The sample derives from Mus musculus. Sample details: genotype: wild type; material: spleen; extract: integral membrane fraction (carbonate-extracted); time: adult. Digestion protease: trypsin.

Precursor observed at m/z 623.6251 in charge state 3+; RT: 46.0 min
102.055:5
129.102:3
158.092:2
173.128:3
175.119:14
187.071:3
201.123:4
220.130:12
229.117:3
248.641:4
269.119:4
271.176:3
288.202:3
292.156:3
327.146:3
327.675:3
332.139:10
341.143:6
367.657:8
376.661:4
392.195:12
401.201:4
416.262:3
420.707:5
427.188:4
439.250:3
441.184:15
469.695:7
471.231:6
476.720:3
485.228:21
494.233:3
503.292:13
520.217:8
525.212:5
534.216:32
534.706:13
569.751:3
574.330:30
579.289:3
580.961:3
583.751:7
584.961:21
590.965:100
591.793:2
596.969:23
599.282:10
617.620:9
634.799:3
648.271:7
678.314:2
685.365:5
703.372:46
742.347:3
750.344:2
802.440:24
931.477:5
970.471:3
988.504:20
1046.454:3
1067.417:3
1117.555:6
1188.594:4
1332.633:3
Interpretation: RRGS(ph)GSAEGEVEASQLR
Assignment confidence: 98%
Mods: phosphorylation on S4 | Calculated monoisotopic mass: 1867.8538 Da | Error: -0.2 ppm | Cleavages seen: 12 of 16 | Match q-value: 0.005 | Precursor neutral mass: 1867.853 Da | Residues the ladder does not order: R1-S4, G5-S6
Fragment annotation:
m/z 102.055: imm E
m/z 158.092: y1-NH3
m/z 175.119: y1
m/z 187.071: internal EG
m/z 201.123: internal EV-CO
m/z 220.130: b4-H3PO4^2
m/z 229.117: internal EV
m/z 248.641: b5-H3PO4^2
m/z 269.119: b4^2
m/z 271.176: y2-NH3
m/z 288.202: y2
m/z 292.156: b6-H3PO4^2
m/z 327.675: b7-H3PO4^2
m/z 332.139: b6-H2O^2
m/z 341.143: b6^2
m/z 367.657: b7-H2O^2
m/z 376.661: b7^2
m/z 392.195: b8-H3PO4^2
m/z 416.262: y3
m/z 420.707: b9-H3PO4^2
m/z 439.250: b4-H3PO4
m/z 441.184: b8^2
m/z 469.695: b9^2
m/z 485.228: b10-H3PO4^2
m/z 503.292: y4
m/z 525.212: b10-H2O^2
m/z 534.216: b10^2
m/z 574.330: y5
m/z 583.751: b11^2
m/z 590.965: parent-H3PO4^3
m/z 599.282: b12-H3PO4^2
m/z 617.620: parent-H2O^3
m/z 634.799: b13-H3PO4^2
m/z 648.271: b12^2
m/z 678.314: b14-H3PO4^2
m/z 685.365: y6-H2O
m/z 703.372: y6
m/z 742.347: b15-H3PO4^2
m/z 802.440: y7
m/z 931.477: y8
m/z 988.504: y9
m/z 1067.417: b10
m/z 1117.555: y10
m/z 1188.594: y11
m/z 1332.633: y13